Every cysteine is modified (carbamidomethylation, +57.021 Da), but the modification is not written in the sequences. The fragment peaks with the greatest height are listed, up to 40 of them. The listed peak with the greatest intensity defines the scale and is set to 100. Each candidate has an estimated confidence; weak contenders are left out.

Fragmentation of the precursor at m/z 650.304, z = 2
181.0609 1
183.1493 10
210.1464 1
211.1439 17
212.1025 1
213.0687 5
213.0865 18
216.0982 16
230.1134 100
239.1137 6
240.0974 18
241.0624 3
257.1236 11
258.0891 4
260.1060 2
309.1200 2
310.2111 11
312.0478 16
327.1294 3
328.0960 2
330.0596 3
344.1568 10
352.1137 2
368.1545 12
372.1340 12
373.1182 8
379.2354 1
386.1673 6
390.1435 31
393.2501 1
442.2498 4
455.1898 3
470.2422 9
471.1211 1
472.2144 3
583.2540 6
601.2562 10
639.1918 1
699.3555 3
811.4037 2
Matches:
1) SQQQEPLVCPN | 99%
Elemental formula: C53H86N16O20S
Intensity explained: 82%
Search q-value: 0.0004
Precursor neutral mass: 1298.593 Da
Specificity: one end was not made by the enzyme
Ions assigned: 183.1493 is internal PL-CO; 211.1439 is internal PL; 212.1025 is y(2)-H2O; 213.0865 is y(2)-NH3; 216.0982 is b(2); 230.1134 is y(2); 257.1236 is internal QQ; 258.0891 is internal CP; 260.1060 is internal VC; 310.2111 is internal PLV; 327.1294 is b(3)-NH3; 344.1568 is b(3); 368.1545 is internal QQE-H2O; 372.1340 is y(3)-H2O; 373.1182 is y(3)-NH3; 386.1673 is internal QQE; 390.1435 is y(3); 455.1898 is b(4)-NH3; 470.2422 is internal PLVC; 472.2144 is b(4); 583.2540 is b(5)-H2O; 601.2562 is b(5); 699.3555 is y(6); 811.4037 is b(7)

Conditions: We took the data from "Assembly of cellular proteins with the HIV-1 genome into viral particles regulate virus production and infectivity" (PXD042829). Organism(s): Homo sapiens. Peptides were generated by digestion with trypsin. Recorded on Q Exactive. The peak lists were processed by MaxQuant, which moves fragments of known charge to their 1+ m/z.